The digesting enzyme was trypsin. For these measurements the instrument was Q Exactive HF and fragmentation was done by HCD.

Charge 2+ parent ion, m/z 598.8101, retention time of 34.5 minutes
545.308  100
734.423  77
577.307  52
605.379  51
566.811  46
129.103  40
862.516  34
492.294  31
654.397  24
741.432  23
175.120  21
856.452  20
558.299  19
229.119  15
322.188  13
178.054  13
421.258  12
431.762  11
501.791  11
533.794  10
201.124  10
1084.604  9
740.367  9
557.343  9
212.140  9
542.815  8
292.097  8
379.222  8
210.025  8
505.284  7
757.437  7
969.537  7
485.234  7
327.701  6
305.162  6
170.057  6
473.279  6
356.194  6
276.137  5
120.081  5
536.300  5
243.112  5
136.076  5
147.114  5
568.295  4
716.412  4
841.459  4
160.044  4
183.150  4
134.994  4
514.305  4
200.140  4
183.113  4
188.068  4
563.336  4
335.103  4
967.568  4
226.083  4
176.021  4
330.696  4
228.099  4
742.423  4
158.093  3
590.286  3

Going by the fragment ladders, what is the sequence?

At charge 2+, a precursor m/z of 598.8101 gives a neutral mass of 1195.606 Da.

y ions read from the C-terminal end; the starting point is water plus a proton (19.018):
y1 175.120: +156.102 = R
y2 322.188: +147.068 = F
y3 421.258: +99.070 = V
y4 492.294: +71.036 = A
y5 605.379: +113.085 = L/I
y6 734.423: +129.044 = E
y7 862.516: +128.093 = K
End of the y ladder to MH+: 334.10 = residues not identified by this step

b series, read from the N-terminus, beginning at a proton (1.007):
b ion 188.068: +187.061 = residues not identified by this step
b ion 335.103: +147.035 = M(+15.99)

Putting the steps together: [gap 187.061]M(+15.99)KELAVFR. This is not a full sequence. L = Leu or Ile.

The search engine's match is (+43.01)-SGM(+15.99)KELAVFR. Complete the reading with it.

(+43.01)-SG weighs 187.059, for the gap of 187.061.
Total: 1195.602 Da calculated, 1195.606 Da from the precursor.

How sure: 90%
Peaks accounted for:
120.08: imm. F
158.09: y_1-NH3
170.06: b_2-H2O
175.12: y_1
188.07: b_2
305.16: y_2-NH3
322.19: y_2
335.10: b_3
421.26: y_3
431.76: y_7++
473.28: y_8-CH4SO++
492.29: y_4
501.79: y_9-CH4SO++
505.28: y_8++
533.79: y_9++
566.81: prec-CH4SO++
605.38: y_5
716.41: y_6-H2O
734.42: y_6
862.52: y_7